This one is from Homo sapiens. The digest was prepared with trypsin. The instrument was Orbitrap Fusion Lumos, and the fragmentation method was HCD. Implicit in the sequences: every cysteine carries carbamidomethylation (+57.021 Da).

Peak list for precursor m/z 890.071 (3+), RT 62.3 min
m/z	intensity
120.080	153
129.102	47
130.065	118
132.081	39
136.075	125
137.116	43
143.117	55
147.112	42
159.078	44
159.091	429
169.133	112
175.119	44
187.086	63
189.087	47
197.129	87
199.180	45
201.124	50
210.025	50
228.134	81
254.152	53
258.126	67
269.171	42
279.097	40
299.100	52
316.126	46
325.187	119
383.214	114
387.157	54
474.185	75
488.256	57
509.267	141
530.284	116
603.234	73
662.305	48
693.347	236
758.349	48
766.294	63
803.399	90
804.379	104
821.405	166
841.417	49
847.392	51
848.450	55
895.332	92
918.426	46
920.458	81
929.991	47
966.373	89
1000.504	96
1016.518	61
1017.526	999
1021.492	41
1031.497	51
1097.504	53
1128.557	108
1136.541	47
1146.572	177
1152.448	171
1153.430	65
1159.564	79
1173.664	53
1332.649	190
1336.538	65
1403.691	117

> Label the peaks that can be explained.
* 120.080 = immonium F
* 136.075 = immonium Y
* 137.116 = y1-H2O
* 159.091 = immonium W
* 169.133 = internal-PV-CO
* 189.087 = a2
* 197.129 = internal-PV
* 228.134 = internal-VQ
* 258.126 = internal-AW
* 269.171 = y2
* 325.187 = internal-PVQ
* 383.214 = y3
* 474.185 = b4
* 509.267 = y8++
* 530.284 = y4
* 603.234 = b5
* 693.347 = y5
* 766.294 = b6
* 804.379 = y6-NH3
* 821.405 = y6
* 895.332 = b7
* 966.373 = b8
* 1000.504 = y8-NH3
* 1017.526 = y8
* 1128.557 = y9-H2O
* 1146.572 = y9
* 1152.448 = b10
* 1332.649 = y10
* 1403.691 = y11

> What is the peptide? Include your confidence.
* SEQEEYEAEGIAWEPVQYFNNK(+8) (prob. 99%)

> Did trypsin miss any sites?
No, none.

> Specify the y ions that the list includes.
y2, y3, y4, y5, y6, y8, y9, y10 and y11.

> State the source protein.
Unconventional myosin-Ic (MYO1C, O00159), residues 456 to 477.

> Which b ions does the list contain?
b4, b5, b6, b7, b8 and b10.